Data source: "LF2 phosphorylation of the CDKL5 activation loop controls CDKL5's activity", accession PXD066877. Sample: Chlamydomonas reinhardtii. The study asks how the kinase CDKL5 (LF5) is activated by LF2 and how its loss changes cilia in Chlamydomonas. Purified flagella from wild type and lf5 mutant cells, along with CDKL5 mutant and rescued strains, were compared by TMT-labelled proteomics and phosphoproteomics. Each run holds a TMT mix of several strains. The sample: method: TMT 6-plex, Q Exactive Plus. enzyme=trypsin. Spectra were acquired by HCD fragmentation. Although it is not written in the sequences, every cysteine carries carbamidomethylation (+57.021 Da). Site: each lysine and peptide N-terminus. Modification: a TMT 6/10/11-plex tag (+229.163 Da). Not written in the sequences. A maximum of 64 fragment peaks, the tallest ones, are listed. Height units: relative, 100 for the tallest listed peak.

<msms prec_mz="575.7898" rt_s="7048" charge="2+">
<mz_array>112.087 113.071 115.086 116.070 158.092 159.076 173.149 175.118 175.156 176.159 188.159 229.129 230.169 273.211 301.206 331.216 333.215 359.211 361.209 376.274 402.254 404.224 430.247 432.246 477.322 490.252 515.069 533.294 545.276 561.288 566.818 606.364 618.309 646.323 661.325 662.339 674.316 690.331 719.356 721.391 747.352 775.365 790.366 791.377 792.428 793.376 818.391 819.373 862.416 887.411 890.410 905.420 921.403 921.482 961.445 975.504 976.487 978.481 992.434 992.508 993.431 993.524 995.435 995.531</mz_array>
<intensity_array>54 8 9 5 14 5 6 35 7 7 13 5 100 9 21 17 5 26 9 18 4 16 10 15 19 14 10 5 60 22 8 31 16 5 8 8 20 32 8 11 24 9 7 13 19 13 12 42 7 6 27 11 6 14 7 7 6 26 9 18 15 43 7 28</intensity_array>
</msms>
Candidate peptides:
1) MEQEASAR (confidence 0.99)
Modified residues: only the fixed ones; Monoisotopic mass: 1149.5651 Da; Explained intensity: 32%; Residues whose order the peaks leave open: none
Peak labels: y1 at 175.118, y4 at 404.224, y6 at 661.325, y7 at 790.366, b1 at 361.209, b2 at 490.252, b3 at 618.309, b4 at 747.352, b5 at 818.391, b6 at 905.420, y1-NH3 at 158.092, y2-NH3 at 229.129, b6-H2O at 887.411, a1 at 333.215, a4 at 719.356, imm(R-NH3) at 112.087, cleaved tag at 230.169